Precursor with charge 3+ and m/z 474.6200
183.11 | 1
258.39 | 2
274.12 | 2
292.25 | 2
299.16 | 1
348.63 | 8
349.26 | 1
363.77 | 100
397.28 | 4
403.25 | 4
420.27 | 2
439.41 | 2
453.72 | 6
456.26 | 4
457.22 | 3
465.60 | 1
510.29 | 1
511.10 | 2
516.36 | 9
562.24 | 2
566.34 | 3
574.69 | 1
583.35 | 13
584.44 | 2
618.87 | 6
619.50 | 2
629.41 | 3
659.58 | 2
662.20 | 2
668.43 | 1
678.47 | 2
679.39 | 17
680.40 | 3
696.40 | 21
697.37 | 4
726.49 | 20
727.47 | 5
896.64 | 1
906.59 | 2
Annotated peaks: y3 +EVR = 403.25 | y4 +I = 516.36 | y5 +I = 629.41 | y6 +P = 726.49 | y6++ = 363.77 | y11++ = 618.87 | b6 = 583.35 | b7 +L = 696.40 | b7++ = 348.63 | b8++ +P = 397.28 | b9 +I = 906.59 | b9++ = 453.72 | b7-NH3 = 679.39 | b6 13C = 584.44 | b7-NH3 13C = 680.40 | b7 13C = 697.37 | y6 13C = 727.47
Candidates, best first:
1. NAINIGLPIIEVR	99%
Modifications: none; Theoretical neutral mass: 1420.8402 Da; Precursor error: -1.4 ppm; Intensity explained: 85%; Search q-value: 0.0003; Stretches of unproven order: N1-A2, I3-G6, E11-R13

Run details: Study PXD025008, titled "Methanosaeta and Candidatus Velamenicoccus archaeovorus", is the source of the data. Sample conditions: run type: fraction series; organism: Methanosaeta and Candidatus Velamenicoccus archaeovorus (enrichment culture); material: cells; medium: methanogenic medium with limonene as carbon source; fraction: gel slice 10. enzyme=trypsin. The instrument in this experiment was LTQ Orbitrap Velos; ions were fragmented by CID. Expect fragment mass errors of up to 0.5 m/z.